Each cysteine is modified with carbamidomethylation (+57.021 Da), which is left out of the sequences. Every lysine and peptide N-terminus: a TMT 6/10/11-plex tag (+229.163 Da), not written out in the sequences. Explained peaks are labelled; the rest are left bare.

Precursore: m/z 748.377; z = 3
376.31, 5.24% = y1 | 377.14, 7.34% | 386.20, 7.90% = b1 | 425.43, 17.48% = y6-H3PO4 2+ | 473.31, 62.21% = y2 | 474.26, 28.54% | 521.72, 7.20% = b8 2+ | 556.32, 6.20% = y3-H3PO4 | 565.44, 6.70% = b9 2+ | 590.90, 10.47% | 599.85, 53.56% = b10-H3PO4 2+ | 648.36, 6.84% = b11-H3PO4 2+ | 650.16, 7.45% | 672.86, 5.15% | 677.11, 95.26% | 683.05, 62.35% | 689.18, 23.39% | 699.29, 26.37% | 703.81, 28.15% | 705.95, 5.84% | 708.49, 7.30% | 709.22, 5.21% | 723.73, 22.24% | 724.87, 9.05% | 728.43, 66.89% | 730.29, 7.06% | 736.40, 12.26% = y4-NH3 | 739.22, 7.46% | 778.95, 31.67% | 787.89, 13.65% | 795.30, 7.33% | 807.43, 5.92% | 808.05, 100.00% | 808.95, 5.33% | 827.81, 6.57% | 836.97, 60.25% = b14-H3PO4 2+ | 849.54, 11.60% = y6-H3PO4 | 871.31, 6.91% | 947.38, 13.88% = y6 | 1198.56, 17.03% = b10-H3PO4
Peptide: RPGNSTVTSS(+79.97)PPVT(+79.97)PK - 90%; alternatively RPGNSTVTS(+79.97)SPPVT(+79.97)PK - 5%
The fragments leave the site open.
PTMs: phosphorylation on S10 and phosphorylation on T14 | Matched intensity: 32% | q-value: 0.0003 | Protein match: Treslin (TICRR, Q7Z2Z1) | Protein positions: 1294-1309 | Species: Homo sapiens | Neutral mass: 2242.109 Da

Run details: The sample derives from Homo sapiens. Protein digestion was performed with trypsin. The instrument in this experiment was Orbitrap Fusion Lumos; ions were fragmented by CID. Expect fragment mass errors of up to 0.5 m/z.